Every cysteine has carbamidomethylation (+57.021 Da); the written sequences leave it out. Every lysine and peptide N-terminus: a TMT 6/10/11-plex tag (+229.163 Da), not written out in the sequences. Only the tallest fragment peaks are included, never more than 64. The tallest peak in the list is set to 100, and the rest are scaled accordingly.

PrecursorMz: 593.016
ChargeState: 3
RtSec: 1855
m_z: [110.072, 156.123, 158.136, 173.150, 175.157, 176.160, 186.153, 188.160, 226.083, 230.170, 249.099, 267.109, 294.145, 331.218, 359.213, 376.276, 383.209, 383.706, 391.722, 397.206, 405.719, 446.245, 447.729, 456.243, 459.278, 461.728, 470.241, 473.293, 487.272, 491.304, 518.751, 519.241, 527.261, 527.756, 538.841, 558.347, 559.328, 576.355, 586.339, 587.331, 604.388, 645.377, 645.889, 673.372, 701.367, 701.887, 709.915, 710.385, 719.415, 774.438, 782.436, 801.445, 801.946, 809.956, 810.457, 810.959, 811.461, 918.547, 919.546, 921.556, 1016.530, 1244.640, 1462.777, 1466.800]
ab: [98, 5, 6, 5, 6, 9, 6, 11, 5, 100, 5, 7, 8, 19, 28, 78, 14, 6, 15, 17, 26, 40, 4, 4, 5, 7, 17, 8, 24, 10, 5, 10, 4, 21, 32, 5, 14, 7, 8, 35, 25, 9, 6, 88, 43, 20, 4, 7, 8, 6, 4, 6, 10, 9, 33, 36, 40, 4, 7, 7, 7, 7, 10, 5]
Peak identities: y1 376.276, y2 491.304, y3 604.388, y4 719.415, y5^2 538.841, y7^2 645.889, y8^2 709.915, b1 359.213, b2 487.272, b3 586.339, b4 701.367, b6^2 587.331, y2-18 473.293, b2-17 470.241, a1 331.218, a2 459.278, a3 558.347, a4 673.372, cleaved tag 230.170
First choice: EQVDKDLDK
Probability: 0.99
Other candidates: none
Intensity explained: 48% | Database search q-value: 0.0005 | Source protein: Exopolyphosphatase PRUNE1 (Prune1, Q8BIW1) | Organism: Mus musculus | Observed mass: 1776.026 Da | Stretches of unproven order: none

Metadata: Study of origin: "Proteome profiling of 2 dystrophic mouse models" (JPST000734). Species: Mus musculus. Proteolytic enzyme: trypsin. Acquired on Q Exactive with HCD.